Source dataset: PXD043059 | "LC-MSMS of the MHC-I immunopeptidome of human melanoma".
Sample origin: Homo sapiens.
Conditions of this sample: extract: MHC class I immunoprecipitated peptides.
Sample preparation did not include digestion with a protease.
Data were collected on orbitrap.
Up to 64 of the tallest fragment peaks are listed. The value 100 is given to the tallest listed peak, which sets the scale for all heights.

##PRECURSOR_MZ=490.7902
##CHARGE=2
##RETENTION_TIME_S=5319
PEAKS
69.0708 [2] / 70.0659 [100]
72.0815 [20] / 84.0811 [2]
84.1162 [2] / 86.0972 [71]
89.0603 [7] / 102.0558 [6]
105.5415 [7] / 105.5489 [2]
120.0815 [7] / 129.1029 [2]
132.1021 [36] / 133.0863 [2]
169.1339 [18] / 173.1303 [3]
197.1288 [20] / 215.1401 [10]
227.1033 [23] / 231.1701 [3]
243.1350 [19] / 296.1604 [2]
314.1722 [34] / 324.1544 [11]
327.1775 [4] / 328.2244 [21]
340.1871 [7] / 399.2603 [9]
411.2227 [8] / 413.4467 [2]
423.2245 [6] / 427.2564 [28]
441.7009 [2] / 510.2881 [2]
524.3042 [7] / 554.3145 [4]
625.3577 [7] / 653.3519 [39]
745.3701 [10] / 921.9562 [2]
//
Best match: LEALPEPVI
Confidence: 0.99
Competing matches: nothing close
Modifications: none
Calculated monoisotopic mass: 979.5590 Da
Intensity explained: 90%
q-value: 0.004
From protein: Inositol polyphosphate 5-phosphatase OCRL (OCRL, Q01968)
Observed mass: 979.566 Da
Order not shown by the fragments: L1-E2
Explained peaks: 70.0659 (Imm-P), 72.0815 (Imm-V), 86.0972 (Imm-L/I), 102.0558 (Imm-E), 132.1021 (y1), 169.1339 (PV-CO internal), 197.1288 (PV internal), 215.1401 (a2), 227.1033 (PE internal), 231.1701 (y2), 243.1350 (b2), 296.1604 (b3-H2O), 314.1722 (b3), 324.1544 (PEP internal), 328.2244 (y3), 340.1871 (LPE internal), 399.2603 (a4), 411.2227 (EALP internal), 423.2245 (PEPV internal), 427.2564 (b4), 524.3042 (b5), 554.3145 (y5), 625.3577 (a6), 653.3519 (b6)